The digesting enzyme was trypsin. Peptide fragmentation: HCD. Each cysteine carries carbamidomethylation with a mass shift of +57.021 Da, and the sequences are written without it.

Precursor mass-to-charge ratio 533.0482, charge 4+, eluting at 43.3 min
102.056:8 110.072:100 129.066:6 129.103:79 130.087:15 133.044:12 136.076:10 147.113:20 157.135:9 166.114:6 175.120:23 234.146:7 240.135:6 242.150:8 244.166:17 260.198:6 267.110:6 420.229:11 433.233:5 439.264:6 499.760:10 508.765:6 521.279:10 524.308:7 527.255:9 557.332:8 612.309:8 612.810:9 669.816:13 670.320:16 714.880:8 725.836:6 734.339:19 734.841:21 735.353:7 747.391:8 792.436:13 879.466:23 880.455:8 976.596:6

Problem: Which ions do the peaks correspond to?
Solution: 147.113 [y1 +K], 260.198 [y2 +L], 420.229 [y3 +C], 521.279 [y4 +T], 792.436 [y7 +GTI], 879.466 [y8 +S], 508.765 [y9^2+ +H], 747.391 [y14^2+], 880.455 [y16^2+ +EH], 129.103 [b2^2+ +KK], 439.264 [b8^2+], 976.596 [b9 +V], 557.332 [b10^2+ +H], 130.087 [y1-17], 499.760 [y9-18^2+], 129.066 [int GA], 242.150 [int GAL], 267.110 [int EH], 102.056 [imm E], 110.072 [imm H], 133.044 [imm C(cam)]

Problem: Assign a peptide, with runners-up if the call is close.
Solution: KKIEHGALVHHSGTITCLK (very high)

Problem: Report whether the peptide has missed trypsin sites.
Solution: It contains 2, located after K1 and K2.